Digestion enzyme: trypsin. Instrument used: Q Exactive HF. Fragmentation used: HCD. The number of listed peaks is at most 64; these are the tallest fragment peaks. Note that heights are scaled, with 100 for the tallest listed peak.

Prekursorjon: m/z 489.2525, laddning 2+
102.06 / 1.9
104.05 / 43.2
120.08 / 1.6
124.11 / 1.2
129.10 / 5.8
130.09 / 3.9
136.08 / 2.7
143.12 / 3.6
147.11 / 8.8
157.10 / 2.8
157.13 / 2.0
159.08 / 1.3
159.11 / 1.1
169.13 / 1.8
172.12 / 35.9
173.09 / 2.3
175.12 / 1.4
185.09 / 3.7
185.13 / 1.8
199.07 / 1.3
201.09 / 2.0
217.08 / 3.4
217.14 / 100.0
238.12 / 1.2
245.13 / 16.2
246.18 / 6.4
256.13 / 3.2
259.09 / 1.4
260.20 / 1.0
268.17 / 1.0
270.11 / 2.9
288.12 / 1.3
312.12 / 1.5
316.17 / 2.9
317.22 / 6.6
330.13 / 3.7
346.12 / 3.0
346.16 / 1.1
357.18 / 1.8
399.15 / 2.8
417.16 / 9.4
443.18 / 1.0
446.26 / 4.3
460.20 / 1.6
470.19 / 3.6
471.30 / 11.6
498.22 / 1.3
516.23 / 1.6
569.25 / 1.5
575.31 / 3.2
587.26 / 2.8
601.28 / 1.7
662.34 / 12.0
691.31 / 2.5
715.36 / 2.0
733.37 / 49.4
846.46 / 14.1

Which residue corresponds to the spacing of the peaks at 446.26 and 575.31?
Here the gap is 129.05, a match for glutamate (E) with its residue mass of 129.04.

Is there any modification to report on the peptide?
Nope.

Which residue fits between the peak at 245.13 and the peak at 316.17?
A difference of 71.04 is observed; it matches alanine (A), residue mass 71.04.

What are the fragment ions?
y1 = 147.11; y2 = 246.18; y3 = 317.22; y4 = 446.26; y5 = 575.31; y6 = 662.34; y7 = 733.37; y8 = 846.46; b2 = 245.13; b3 = 316.17; y1-H2O = 129.10; y1-NH3 = 130.09; y7-H2O = 715.36; a2 = 217.14; LA-CO internal = 157.13; AS internal = 159.08; EA-CO internal = 173.09; LA internal = 185.13; SE-H2O internal = 199.07; EA internal = 201.09; SE internal = 217.08; EE internal = 259.09; ASE-H2O internal = 270.11; ASE internal = 288.12; EEA-H2O internal = 312.12; EEA internal = 330.13; SEE internal = 346.12; ASEE internal = 417.16; immonium E = 102.06; immonium M = 104.05

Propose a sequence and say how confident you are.
1. MLASEEAVK (99%)

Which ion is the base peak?
The peak at m/z 217.14 is assigned to a2, which represents the first 2 residues (ML), charge 1+, minus CO.